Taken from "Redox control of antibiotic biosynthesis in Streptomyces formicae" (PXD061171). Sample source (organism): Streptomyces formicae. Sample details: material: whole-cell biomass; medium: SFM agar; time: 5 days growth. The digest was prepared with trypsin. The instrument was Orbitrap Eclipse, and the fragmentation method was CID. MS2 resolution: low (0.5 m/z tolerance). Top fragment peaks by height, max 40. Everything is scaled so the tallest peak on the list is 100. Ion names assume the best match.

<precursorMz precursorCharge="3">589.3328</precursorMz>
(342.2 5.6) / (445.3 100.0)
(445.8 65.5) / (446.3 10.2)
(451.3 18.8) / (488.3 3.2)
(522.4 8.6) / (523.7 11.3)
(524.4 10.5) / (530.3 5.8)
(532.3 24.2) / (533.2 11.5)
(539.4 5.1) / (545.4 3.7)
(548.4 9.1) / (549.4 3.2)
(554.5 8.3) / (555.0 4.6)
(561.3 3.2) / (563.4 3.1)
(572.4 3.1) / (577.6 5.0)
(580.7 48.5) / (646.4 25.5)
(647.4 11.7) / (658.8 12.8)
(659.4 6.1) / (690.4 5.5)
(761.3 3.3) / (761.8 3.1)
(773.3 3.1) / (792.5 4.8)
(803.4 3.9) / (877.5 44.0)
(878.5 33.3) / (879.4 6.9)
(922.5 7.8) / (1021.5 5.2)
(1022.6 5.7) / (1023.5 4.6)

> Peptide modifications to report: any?
Yes. To be listed: a TMTpro tag on the N-terminus, oxidation on M8 and a TMTpro tag on K10.

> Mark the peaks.
ion	m/z
y5²⁺	445.3
b5	877.5
y1	451.3
b9²⁺	658.8
y2	548.4
y4	792.5
y2 isotope	549.4
b3-H2O	572.4

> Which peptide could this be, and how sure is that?
* [TMTpro]-LDGTWPPM[Oxidation]PK[TMTpro] (0.98)

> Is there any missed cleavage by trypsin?
No site was missed.

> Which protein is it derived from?
Uncharacterized protein (KY5_6403c, A0A291QI82), residues 83 to 92.